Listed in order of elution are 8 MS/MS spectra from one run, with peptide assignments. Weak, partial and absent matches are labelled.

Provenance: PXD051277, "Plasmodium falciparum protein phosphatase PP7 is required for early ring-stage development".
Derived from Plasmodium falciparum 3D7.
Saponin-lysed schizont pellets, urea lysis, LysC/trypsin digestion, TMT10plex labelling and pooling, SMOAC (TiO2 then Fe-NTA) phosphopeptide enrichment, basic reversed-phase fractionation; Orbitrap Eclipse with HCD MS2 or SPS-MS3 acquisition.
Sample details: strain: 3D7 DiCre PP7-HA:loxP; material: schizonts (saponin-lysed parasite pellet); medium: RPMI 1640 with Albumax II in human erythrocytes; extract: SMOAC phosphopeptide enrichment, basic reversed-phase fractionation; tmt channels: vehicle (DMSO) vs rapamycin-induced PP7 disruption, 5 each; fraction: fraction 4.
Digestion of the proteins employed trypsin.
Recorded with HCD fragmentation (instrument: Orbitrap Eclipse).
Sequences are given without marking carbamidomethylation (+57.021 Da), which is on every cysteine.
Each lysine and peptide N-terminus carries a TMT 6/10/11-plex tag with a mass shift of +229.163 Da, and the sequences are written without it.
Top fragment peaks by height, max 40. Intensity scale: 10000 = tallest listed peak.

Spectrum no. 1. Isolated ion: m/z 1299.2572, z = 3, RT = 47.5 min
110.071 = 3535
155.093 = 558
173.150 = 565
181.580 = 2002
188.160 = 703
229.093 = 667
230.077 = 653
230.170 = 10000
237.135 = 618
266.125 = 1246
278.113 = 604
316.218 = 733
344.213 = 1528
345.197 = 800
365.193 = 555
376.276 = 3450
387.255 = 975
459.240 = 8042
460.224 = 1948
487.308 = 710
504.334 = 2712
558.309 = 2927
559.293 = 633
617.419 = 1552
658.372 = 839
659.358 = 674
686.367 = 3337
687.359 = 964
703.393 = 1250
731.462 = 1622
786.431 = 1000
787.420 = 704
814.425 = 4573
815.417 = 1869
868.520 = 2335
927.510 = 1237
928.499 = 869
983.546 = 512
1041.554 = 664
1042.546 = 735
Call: NDVQQINNS[+79.9663]QNNNDNYVHQM[+15.9949]TN[+0.9840]DHNIQK as its M+1 isotope
Posterior probability: 0.20
Competing matches: NDVQQINNS[+79.9663]QNNN[+0.9840]DNYVHQM[+15.9949]TNDHNIQK as its M+1 isotope (0.10); NDVQQINNS[+79.9663]QNN[+0.9840]NDNYVHQM[+15.9949]TNDHNIQK as its M+1 isotope (0.10); NDVQQINNS[+79.9663]QNNNDN[+0.9840]YVHQM[+15.9949]TNDHNIQK as its M+1 isotope (0.10)
Annotation (first sequence): 376.28: y1, 504.33: y2, 617.42: y3, 731.46: y4, 868.52: y5, 983.55: y6, 344.21: b1, 459.24: b2, 558.31: b3, 686.37: b4, 814.43: b5, 927.51: b6, 1041.55: b7, 487.31: y2-NH3, 316.22: a1, 658.37: a4, 786.43: a5, 229.09: int(NN), 230.08: int(ND), 237.14: int(VH), 266.13: int(HQ), 278.11: int(NY), 365.19: int(VHQ), 110.07: imm(H), 230.17: tag ion

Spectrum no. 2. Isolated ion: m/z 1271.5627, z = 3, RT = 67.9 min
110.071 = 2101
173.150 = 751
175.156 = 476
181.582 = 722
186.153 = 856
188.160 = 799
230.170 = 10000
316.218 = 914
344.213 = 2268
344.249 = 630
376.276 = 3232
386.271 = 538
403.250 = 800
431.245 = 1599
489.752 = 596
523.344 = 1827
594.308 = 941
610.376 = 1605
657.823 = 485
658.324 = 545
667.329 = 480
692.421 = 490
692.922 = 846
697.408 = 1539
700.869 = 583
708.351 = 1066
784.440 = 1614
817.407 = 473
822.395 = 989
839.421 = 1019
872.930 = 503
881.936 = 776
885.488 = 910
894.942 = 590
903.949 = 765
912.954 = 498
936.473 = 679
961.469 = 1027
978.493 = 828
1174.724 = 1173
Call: NSYNNRPS[+79.9663]TS[+79.9663]IHSATVVS[+79.9663]SGGNNNTSSSFK
Posterior probability: 0.10
Competing matches: NSYNNRPS[+79.9663]TS[+79.9663]IHSATVVSS[+79.9663]GGNNNTSSSFK (0.10); NSYNNRPS[+79.9663]TS[+79.9663]IHS[+79.9663]ATVVSSGGNNNTSSSFK (0.10); NSYNNRPS[+79.9663]T[+79.9663]SIHSATVVS[+79.9663]SGGNNNTSSSFK (0.05)
Annotation (first sequence): 376.28: y1, 523.34: y2, 610.38: y3, 697.41: y4, 784.44: y5, 885.49: y6, 344.21: b1, 431.25: b2, 594.31: b3, 708.35: b4, 822.40: b5, 978.49: b6, 489.75: b6++, 961.47: b6-NH3, 316.22: a1, 403.25: a2, 110.07: imm(H), 230.17: tag ion

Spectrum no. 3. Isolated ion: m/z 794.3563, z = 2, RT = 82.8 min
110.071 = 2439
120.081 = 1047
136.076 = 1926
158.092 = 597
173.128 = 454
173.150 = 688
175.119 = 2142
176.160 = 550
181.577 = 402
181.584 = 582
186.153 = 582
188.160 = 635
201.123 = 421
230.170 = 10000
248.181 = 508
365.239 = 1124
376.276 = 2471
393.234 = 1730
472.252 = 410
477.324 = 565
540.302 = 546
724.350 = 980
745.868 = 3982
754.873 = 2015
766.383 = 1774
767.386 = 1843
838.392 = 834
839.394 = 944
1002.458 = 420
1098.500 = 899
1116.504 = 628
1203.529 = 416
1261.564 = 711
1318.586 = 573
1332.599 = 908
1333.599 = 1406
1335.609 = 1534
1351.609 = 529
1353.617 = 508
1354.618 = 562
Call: YFS[+79.9663]N[+0.9840]NYNSLR
Posterior probability: 0.50
Annotation: 175.12: y1, 766.38: y6, 393.23: b1, 540.30: b2, 158.09: y1-NH3, 472.25: y4-NH3, 724.35: b4-H3PO4, 838.39: b5-H3PO4, 365.24: a1, 120.08: imm(F), 136.08: imm(Y), 230.17: tag ion

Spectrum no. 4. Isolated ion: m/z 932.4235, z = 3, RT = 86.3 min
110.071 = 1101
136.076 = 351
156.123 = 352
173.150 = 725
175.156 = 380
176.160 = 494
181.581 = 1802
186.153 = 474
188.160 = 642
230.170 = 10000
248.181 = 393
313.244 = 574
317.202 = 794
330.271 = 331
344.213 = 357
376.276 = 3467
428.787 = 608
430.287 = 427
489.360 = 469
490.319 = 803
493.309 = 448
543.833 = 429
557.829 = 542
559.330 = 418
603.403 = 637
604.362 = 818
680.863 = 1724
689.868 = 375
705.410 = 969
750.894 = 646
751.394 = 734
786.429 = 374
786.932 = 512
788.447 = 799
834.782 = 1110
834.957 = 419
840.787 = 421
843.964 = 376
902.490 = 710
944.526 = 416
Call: SLKS[+79.9663]EEMDAS[+79.9663]VNT[+79.9663]TNNK
Posterior probability: 0.80
Annotation: 376.28: y1, 490.32: y2, 604.36: y3, 705.41: y4, 317.20: b1, 430.29: b2, 788.45: y5-H3PO4, 902.49: y6-H3PO4, 428.79: b4-H3PO4++, 493.31: b5-H3PO4++, 557.83: b6-H3PO4++, 680.86: b8-H3PO4++, 230.17: tag ion

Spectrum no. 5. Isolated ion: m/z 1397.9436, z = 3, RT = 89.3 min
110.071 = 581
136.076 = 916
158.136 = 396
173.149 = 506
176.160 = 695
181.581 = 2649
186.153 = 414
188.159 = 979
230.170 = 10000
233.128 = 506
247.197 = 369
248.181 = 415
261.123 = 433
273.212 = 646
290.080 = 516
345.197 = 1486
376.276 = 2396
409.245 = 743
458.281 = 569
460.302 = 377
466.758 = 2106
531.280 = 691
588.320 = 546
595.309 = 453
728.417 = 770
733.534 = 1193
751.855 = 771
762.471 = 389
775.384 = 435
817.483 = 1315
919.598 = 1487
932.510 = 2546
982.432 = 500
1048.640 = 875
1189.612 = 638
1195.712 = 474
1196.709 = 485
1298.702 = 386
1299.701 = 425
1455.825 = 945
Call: DKDDEQS[+79.9663]EDSNYDECEAS[+79.9663]PYFEGEKK as its M+1 isotope
Posterior probability: 0.60
Competing matches: DKDDEQS[+79.9663]EDS[+79.9663]NYDECEASPYFEGEKK as its M+1 isotope (0.10); DKDDEQSEDS[+79.9663]NYDECEAS[+79.9663]PYFEGEKK as its M+1 isotope (0.10); DKDDEQS[+79.9663]EDSNY[+79.9663]DECEASPYFEGEKK as its M+1 isotope (0.05)
Annotation (first sequence): 376.28: y1, 733.53: y2, 919.60: y4, 460.30: y4++, 1048.64: y5, 1195.71: y6, 1455.83: y8, 728.42: y8++, 345.20: b1, 817.48: b3, 409.25: b3++, 932.51: b4, 466.76: b4++, 531.28: b5++, 1189.61: b6, 595.31: b6++, 751.86: b9-H3PO4++, 233.13: int(PY-CO), 261.12: int(PY), 290.08: int(EC), 588.32: int(KDD), 136.08: imm(Y), 230.17: tag ion, 1196.71: y6 isotope

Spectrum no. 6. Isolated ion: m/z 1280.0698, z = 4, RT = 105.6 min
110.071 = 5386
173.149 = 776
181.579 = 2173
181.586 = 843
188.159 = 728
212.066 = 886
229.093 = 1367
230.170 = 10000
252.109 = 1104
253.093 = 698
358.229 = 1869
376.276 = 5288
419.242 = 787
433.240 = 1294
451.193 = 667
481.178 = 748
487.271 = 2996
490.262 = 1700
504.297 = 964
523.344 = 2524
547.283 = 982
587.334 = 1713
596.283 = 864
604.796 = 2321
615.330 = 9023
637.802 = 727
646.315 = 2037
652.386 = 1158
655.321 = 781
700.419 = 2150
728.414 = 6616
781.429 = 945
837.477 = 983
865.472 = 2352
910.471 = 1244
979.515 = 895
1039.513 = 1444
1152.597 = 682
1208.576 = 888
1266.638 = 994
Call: QEQIHNNDTVNNNMTTNVDGCS[+79.9663]EPTHDNTFLNIEEEEFK as its M+1 isotope
Posterior probability: 0.20
Competing matches: QEQIHNNDTVNNNMTTNVDGCSEPTHDNT[+79.9663]FLNIEEEEFK as its M+1 isotope (0.15); QEQIHNNDTVNNNMTTNVDGCSEPT[+79.9663]HDNTFLNIEEEEFK as its M+1 isotope (0.15); QEQIHNNDT[+79.9663]VNNNMTTNVDGCSEPTHDNTFLNIEEEEFK as its M+1 isotope (0.10)
Annotation (first sequence): 376.28: y1, 523.34: y2, 652.39: y3, 781.43: y4, 910.47: y5, 1039.51: y6, 1152.60: y7, 1266.64: y8, 358.23: b1, 487.27: b2, 615.33: b3, 728.41: b4, 865.47: b5, 433.24: b5++, 979.52: b6, 490.26: b6++, 547.28: b7++, 1208.58: b8, 604.80: b8++, 655.32: b9++, 596.28: b8-NH3++, 646.32: b9-H2O++, 587.33: a3, 700.42: a4, 837.48: a5, 229.09: int(NN), 252.11: int(HN), 253.09: int(HD), 451.19: int(PTHD), 481.18: int(HNND), 110.07: imm(H), 230.17: tag ion

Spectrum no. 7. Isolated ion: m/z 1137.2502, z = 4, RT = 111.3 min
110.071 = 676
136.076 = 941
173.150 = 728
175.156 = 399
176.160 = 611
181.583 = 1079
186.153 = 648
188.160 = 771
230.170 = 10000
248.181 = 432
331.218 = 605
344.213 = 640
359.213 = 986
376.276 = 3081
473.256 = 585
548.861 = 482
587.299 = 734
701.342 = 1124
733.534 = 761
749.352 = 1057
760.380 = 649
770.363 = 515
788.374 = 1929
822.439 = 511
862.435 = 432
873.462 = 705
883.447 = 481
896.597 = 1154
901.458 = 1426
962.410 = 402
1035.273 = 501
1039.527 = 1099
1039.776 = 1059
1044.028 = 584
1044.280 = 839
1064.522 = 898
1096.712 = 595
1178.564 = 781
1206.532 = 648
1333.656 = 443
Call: ENNNSIYNS[+79.9663]S[+79.9663]DEQKS[+79.9663]VIS[+79.9663]DECEESIYKK
Posterior probability: 0.75
Annotation: 376.28: y1, 733.53: y2, 896.60: y3, 1096.71: y5, 548.86: y5++, 822.44: y9++, 359.21: b1, 473.26: b2, 587.30: b3, 701.34: b4, 788.37: b5, 901.46: b6, 1064.52: b7, 1178.56: b8, 770.36: b5-H2O, 883.45: b6-H2O, 331.22: a1, 760.38: a5, 873.46: a6, 136.08: imm(Y), 230.17: tag ion

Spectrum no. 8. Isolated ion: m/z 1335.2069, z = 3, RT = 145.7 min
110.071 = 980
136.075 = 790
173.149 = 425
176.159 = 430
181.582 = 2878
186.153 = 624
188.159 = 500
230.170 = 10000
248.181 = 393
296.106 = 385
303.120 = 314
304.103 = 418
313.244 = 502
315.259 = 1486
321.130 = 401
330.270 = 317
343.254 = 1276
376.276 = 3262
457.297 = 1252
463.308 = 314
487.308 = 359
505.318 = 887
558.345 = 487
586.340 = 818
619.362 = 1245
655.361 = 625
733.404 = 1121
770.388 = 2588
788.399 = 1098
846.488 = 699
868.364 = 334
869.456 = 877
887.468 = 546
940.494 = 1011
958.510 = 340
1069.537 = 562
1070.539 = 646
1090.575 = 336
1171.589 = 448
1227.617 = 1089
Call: INES[+79.9663]DVAETCYETDIIS[+79.9663]NHS[+79.9663]S[+79.9663]NELNNEK
Posterior probability: 0.10
Competing matches: INES[+79.9663]DVAETCYET[+79.9663]DIISNHS[+79.9663]S[+79.9663]NELNNEK (0.05); INES[+79.9663]DVAET[+79.9663]CYETDIISNHS[+79.9663]S[+79.9663]NELNNEK (0.05); INES[+79.9663]DVAETCYET[+79.9663]DIIS[+79.9663]NHS[+79.9663]SNELNNEK (0.05)
Annotation (first sequence): 376.28: y1, 505.32: y2, 619.36: y3, 733.40: y4, 846.49: y5, 343.25: b1, 457.30: b2, 586.34: b3, 868.36: b5, 487.31: y2-H2O, 958.51: y6-NH3, 655.36: b4-H3PO4, 770.39: b5-H3PO4, 869.46: b6-H3PO4, 940.49: b7-H3PO4, 1069.54: b8-H3PO4, 315.26: a1, 558.35: a3, 110.07: imm(H), 136.08: imm(Y), 230.17: tag ion, 1070.54: b8-H3PO4 isotope